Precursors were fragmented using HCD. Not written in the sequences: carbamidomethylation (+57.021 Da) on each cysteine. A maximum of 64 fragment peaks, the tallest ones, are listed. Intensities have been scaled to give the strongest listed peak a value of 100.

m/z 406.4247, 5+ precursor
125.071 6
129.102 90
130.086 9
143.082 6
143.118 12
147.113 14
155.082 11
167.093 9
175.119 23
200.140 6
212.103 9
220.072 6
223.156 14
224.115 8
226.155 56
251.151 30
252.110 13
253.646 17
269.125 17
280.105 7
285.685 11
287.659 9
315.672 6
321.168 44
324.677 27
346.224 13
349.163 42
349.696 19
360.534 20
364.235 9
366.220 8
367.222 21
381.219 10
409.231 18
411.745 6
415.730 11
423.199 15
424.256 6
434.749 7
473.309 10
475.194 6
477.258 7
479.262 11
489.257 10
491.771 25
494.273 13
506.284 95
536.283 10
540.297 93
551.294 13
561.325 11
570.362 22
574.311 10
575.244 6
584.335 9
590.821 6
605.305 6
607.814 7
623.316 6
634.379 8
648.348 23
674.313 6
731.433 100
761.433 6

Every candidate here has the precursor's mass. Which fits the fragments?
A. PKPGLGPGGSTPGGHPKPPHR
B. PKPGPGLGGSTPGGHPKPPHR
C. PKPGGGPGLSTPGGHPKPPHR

PKPGGGPGLSTPGGHPKPPHR, listed as C. Matched b and y fragment ions: 15 for A, 15 for B and 18 for C.

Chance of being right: 99%
Interpreted peaks: internal-PG 155.082 | y1 175.119 | internal-PGG 212.103 | b2 226.155 | internal-GGH 252.110 | y4^2+ 253.646 | internal-PGGG 269.125 | b8-H2O^2+ 315.672 | b8^2+ 324.677 | internal-PGGH 349.163 | y10^3+ 360.534 | y6^2+ 366.220 | b9^2+ 381.219 | y3 409.231 | b10-H2O^2+ 415.730 | internal-PGGGPG 423.199 | y7^2+ 434.749 | y4-NH3 489.257 | y9^2+ 491.771 | b6 494.273 | y4 506.284 | y10^2+ 540.297 | internal-PGGHPK 574.311 | y11^2+ 590.821 | y5 634.379 | b8 648.348 | y6 731.433 | b9 761.433
Likely also present: HLLDDNGQDKPVKPPTKK, 5+, precursor 406.83. Ions: y1 147.113 | b2 251.151 | b3 364.235 | y4 473.309 | b4 479.262 | y5 570.362